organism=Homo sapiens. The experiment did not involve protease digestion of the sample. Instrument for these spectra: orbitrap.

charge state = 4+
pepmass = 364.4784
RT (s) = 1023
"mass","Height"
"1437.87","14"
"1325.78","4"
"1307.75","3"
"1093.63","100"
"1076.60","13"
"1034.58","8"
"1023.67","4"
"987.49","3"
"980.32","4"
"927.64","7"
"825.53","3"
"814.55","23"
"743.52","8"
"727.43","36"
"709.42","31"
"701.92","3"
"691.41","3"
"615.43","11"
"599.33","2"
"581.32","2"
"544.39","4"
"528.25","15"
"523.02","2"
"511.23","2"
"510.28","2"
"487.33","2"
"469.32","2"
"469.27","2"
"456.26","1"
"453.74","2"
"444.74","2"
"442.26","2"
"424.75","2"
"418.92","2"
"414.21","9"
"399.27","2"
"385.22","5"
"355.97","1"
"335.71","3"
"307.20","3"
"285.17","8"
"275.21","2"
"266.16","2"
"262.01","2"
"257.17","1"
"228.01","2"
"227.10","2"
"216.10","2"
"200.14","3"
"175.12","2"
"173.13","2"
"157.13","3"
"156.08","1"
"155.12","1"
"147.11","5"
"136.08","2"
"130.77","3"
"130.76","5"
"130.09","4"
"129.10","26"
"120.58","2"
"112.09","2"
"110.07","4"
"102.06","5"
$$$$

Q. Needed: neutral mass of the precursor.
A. From (m/z − 1.00728) × 4 we get 1453.884 Da.

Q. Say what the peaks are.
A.
m/z 147.11: y1 +K
m/z 544.39: y4 +KRL
m/z 615.43: y5 +A
m/z 743.52: y6 +K
m/z 814.55: y7 +A
m/z 927.64: y8 +I
m/z 285.17: b2 +RQ
m/z 414.21: b3 +E
m/z 528.25: b4 +N
m/z 456.26: b8++
m/z 129.10: y1-H2O
m/z 130.09: y1-NH3
m/z 399.27: y3-NH3
m/z 200.14: y3-NH3++
m/z 511.23: b4-NH3
m/z 257.17: a2
m/z 102.06: imm(E)
m/z 112.09: imm(R-NH3)

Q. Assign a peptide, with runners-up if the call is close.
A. RQENIAKAKRLK
Chance of being right: 0.99

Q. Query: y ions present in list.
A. y1, y4, y5, y6, y7 and y8.

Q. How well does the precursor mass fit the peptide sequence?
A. Expected m/z 364.4783; deviation +0.3 ppm.